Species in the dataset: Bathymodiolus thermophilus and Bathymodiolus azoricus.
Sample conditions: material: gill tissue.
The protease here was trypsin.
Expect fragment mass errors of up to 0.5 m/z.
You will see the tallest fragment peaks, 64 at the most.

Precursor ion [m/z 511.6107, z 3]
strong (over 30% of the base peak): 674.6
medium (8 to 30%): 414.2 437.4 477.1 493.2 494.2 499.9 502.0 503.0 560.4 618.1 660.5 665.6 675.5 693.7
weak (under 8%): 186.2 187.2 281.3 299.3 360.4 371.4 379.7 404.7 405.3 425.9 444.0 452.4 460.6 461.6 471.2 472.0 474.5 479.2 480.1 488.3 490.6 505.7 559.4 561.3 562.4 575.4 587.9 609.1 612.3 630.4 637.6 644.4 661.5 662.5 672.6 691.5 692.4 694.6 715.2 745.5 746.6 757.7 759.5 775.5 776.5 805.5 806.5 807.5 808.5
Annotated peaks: 488.3 y(4), 559.4 y(5) +A, 660.5 y(6) +T, 775.5 y(7) +D, 560.4 y(10)^2 +SEK, 618.1 y(11)^2 +D, 674.6 y(12)^2 +L, 186.2 b(2) +GK, 299.3 b(3) +L, 414.2 b(4) +D, 630.4 b(6) +SE, 437.4 b(8)^2 +KD, 693.7 b(13)^2, 612.3 b(6)-H2O, 661.5 y(6) M+1
Sequence: GKLDSEKDTAEVLK 99%
PTMs: none | Theoretical neutral mass: 1531.8094 Da | Error: +0.6 ppm | Matched intensity: 45% | Backbone bonds with an ion: 9 of 13